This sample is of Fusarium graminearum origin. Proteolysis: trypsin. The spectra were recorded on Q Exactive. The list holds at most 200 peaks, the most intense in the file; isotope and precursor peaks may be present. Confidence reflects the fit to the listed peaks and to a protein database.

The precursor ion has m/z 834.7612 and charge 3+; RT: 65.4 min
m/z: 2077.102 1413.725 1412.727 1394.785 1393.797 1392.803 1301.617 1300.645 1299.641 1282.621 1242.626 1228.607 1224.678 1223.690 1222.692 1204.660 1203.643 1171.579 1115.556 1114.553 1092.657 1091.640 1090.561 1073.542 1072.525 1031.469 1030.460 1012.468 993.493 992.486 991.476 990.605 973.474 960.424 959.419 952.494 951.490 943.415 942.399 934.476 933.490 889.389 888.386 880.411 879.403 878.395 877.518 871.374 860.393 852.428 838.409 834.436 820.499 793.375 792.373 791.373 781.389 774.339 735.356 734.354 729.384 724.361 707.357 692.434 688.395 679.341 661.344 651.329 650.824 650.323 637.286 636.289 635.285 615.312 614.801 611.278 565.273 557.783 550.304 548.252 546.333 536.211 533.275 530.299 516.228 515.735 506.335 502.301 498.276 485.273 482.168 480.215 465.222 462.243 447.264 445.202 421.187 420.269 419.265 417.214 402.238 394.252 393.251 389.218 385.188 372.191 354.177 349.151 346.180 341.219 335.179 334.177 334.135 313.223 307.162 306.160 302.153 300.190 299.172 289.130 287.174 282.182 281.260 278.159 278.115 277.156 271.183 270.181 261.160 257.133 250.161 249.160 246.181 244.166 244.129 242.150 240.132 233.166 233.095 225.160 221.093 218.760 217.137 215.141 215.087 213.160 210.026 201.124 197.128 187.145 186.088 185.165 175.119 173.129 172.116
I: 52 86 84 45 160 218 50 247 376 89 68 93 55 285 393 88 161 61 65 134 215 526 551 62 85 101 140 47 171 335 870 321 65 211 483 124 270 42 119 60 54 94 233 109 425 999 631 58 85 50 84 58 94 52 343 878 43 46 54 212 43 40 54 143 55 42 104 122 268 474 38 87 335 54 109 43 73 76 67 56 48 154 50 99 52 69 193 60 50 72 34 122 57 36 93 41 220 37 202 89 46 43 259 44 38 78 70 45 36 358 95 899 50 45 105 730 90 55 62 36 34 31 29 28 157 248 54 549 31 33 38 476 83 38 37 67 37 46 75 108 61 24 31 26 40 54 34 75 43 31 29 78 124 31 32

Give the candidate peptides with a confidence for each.
1) VAVAPDGNGGLYNALVLSGVVDDMR, 0.99

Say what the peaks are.
int. LS-CO 173.129 | y1 175.119 | int. LV-CO 185.165 | int. NA 186.088 | int. LS 201.124 | int. LV 213.160 | int. AVA 242.150 | int. SGV 244.129 | int. LY-CO 249.160 | int. LY-CO isotope 250.161 | b3 270.181 | b3 isotope 271.183 | int. LY 277.156 | int. YN 278.115 | int. LY isotope 278.159 | int. VLS-H2O 282.182 | y2-NH3 289.130 | int. NAL 299.172 | int. VLS 300.190 | y2 306.160 | y2 isotope 307.162 | a4 313.223 | int. GLY 334.177 | int. GLY isotope 335.179 | b4 341.219 | int. YNA 349.151 | y3 421.187 | y4 536.211 | y5 635.285 | y5 isotope 636.289 | b8 724.361 | y6 734.354 | y6 isotope 735.356 | y7-NH3 774.339 | b9 781.389 | y7 791.373 | y7 isotope 792.373 | y7 2nd isotope 793.375 | b10 838.409 | y8-H2O 860.393 | y8 878.395 | y8 isotope 879.403 | y8 2nd isotope 880.411 | b11-H2O 933.490 | b11-NH3 934.476 | b11 951.490 | b11 isotope 952.494 | y9-H2O 973.474 | y9 991.476 | y9 isotope 992.486 | y9 2nd isotope 993.493 | y21-H2O++ 1072.525 | y10-NH3 1073.542 | y10 1090.561 | b12 1114.553 | b12 isotope 1115.556 | y11 1203.643 | b13 1228.607 | b14-NH3 1282.621 | b14 1299.641 | b14 isotope 1300.645 | b15 1412.727 | b15 isotope 1413.725